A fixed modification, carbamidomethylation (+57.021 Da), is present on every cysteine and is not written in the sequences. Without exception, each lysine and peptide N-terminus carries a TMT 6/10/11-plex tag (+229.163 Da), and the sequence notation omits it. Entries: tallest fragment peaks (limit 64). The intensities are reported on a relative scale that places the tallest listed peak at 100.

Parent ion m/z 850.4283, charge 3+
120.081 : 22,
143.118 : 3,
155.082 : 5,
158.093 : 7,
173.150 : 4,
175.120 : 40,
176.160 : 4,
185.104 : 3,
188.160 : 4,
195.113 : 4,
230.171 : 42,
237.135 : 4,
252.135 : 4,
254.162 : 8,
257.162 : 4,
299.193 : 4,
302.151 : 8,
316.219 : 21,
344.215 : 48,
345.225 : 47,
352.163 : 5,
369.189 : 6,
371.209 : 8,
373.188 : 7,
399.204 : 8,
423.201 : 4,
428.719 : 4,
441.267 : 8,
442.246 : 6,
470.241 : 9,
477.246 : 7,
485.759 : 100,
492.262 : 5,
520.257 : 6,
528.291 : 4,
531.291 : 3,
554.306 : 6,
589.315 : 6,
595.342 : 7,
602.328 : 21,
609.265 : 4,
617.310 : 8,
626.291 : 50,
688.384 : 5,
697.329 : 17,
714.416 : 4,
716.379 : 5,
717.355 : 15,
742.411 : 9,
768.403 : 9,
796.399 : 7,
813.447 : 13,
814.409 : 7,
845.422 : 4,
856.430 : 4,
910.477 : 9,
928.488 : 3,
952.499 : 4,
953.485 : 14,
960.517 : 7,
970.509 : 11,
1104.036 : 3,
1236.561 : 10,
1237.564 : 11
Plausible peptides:
- NPPGFAFVEFEDPRDAADAVR [confident, 99%]
PTMs: only the fixed ones | Formula: C112[13C]4H170N29[15N]O35 | Calculated mass: 2548.2549 Da | Mass error: +3.2 ppm | Source protein: Serine/arginine-rich splicing factor 3 (Srsf3, P84104) | Position in protein: 44-64 | Protein's organism: Mus musculus | Measured neutral mass: 2548.263 Da | Stretches of unproven order: P3-G4, V8-D12, P13-R14, A17-D18, A19-V20
Peak annotations: 175.120 y1, 345.225 y3, 531.291 y5, 602.328 y6, 717.355 y7, 970.509 y9, 485.759 y9 2+, 344.215 b1, 441.267 b2, 595.342 b4, 742.411 b5, 813.447 b6, 960.517 b7, 158.093 y1-NH3, 257.162 y2-NH3, 442.246 y4-H2O, 856.430 y8-NH3, 428.719 y8-NH3 2+, 952.499 y9-H2O, 953.485 y9-NH3, 477.246 y9-NH3 2+, 316.219 a1, 714.416 a5, 155.082 PG internal, 195.113 PP internal, 252.135 PPG internal, 254.162 PR internal, 302.151 PGF internal, 369.189 DPR internal, 373.188 PGFA internal, 399.204 PPGF internal, 423.201 GFAF internal, 470.241 PPGFA internal, 520.257 PGFAF internal, 617.310 PPGFAF internal, 626.291 PRDAAD internal, 120.081 F immonium, 230.171 tag ion

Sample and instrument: The material is from Mus musculus. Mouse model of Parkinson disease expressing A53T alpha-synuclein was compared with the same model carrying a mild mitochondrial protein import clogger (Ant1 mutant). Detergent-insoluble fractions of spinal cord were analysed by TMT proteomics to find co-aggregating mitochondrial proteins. Sample conditions: material: spinal cord, Triton X-100 insoluble fraction; extract: 0.5% Triton X-100 insoluble fraction. Digestion enzyme: trypsin. Instrument | Orbitrap Fusion Lumos.